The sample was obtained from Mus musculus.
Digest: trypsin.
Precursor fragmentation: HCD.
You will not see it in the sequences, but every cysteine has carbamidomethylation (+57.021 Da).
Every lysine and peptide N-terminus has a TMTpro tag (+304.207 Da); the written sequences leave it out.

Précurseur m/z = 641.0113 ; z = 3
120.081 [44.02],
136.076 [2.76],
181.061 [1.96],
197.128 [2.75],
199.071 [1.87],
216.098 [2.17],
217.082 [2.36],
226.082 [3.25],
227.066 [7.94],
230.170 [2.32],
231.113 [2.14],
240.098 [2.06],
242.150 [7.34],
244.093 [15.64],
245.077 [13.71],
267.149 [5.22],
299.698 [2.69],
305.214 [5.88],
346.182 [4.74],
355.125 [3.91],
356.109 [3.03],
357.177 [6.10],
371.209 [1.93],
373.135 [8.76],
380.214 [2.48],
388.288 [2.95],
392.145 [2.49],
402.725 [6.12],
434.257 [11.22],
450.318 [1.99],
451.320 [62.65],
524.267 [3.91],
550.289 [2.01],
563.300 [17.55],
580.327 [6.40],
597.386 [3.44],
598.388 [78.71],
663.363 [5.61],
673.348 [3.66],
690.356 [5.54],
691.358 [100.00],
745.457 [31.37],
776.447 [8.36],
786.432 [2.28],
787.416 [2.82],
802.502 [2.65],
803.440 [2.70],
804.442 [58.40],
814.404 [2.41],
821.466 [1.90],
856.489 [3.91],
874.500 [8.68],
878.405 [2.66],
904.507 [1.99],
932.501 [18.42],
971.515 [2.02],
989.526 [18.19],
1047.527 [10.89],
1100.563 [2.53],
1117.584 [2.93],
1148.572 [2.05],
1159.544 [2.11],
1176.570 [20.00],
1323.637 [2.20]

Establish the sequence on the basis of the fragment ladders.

The 3+ precursor at m/z 641.0113 corresponds to a neutral mass of 1920.012 Da.

y series (read from the C-terminus; start 19.018, water plus a proton):
y1 451.320: +432.302 = K(+304.21)
y2 598.388: +147.068 = F
y3 745.457: +147.069 = F
y4 874.500: +129.043 = E
y5 989.526: +115.026 = D
y6 1117.584: +128.058 = Q
From the final y ion to the full peptide (MH+): 803.44 = unidentified residues

The b series goes from the N-terminus, and its starting value is a proton (1.007):
b1 434.257: +433.250 = E with the terminal +304.21
b2 563.300: +129.043 = E
b3 691.358: +128.058 = Q
b4 804.442: +113.084 = L/I
b5 932.501: +128.059 = Q
b6 1047.527: +115.026 = D
b7 1176.570: +129.043 = E
b8 1323.637: +147.067 = F
From the end of the b ladder to the whole peptide (MH+, less water): 579.37 = a gap, perhaps F + K(+304.21)

The spectrum matches EEQIQDEFFK, whose calculated mass is 1920.013 Da. Caveat: nothing in these steps tells L from I.

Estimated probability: 99%
Labelled peaks: {"immonium F": 120.08, "internal-QD-CO": 216.10, "internal-DE-CO": 217.08, "internal-DE-H2O": 227.07, "internal-QI": 242.15, "internal-QD": 244.09, "internal-DE": 245.08, "y2++": 299.70, "intact tag": 305.21, "internal-QDE-H2O": 355.13, "internal-IQD": 357.18, "internal-QDE": 373.14, "internal-DEF": 392.15, "b1": 434.26, "y1": 451.32, "y6-H2O++": 550.29, "b2": 563.30, "y2": 598.39, "a3": 663.36, "b3-H2O": 673.35, "b3": 691.36, "y3": 745.46, "a4": 776.45, "b4-H2O": 786.43, "b4-NH3": 787.42, "b4": 804.44, "y4-H2O": 856.49, "y4": 874.50, "a5": 904.51, "b5": 932.50, "y5-H2O": 971.52, "y5": 989.53, "b6": 1047.53, "y6-NH3": 1100.56, "y6": 1117.58, "a7": 1148.57, "b7-NH3": 1159.54, "b7": 1176.57, "b8": 1323.64}